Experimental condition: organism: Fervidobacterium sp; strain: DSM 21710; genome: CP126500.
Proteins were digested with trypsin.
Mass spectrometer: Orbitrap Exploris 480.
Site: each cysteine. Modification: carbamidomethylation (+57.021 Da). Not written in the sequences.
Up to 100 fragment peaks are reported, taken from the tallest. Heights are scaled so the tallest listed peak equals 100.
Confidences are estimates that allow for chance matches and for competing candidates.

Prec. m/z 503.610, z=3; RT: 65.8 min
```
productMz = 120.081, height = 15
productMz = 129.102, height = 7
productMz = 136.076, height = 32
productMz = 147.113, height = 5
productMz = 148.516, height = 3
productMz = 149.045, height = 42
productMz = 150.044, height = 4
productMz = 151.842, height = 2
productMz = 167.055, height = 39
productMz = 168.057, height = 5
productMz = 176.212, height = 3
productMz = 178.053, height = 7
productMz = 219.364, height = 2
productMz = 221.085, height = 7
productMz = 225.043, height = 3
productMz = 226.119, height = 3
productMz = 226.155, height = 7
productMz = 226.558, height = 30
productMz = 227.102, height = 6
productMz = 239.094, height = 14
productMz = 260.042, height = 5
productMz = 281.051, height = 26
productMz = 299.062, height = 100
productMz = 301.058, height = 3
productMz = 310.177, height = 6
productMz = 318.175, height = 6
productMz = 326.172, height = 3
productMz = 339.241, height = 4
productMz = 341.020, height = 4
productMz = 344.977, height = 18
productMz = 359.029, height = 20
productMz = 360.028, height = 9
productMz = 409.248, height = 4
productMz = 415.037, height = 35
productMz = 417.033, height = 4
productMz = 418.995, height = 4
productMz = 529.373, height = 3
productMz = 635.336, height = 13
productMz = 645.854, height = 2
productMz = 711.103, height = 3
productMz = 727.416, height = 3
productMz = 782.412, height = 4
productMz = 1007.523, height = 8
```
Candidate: YPKLPQFPEVYK
Match probability: 99%
Mods: none
Explained intensity: 20%
Backbone bonds with an ion: 6 of 11
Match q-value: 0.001
Neutral mass: 1507.808 Da
Residues the ladder does not order: Y1-L4, P5-Q6, P8-E9
Peaks accounted for:
ion	m/z
y1	147.113
y2	310.177
y3	409.248
y5	635.336
y5^2	318.175
y6	782.412
y8	1007.523
b6	727.416
y1-H2O	129.102
Imm-F	120.081
Imm-Y	136.076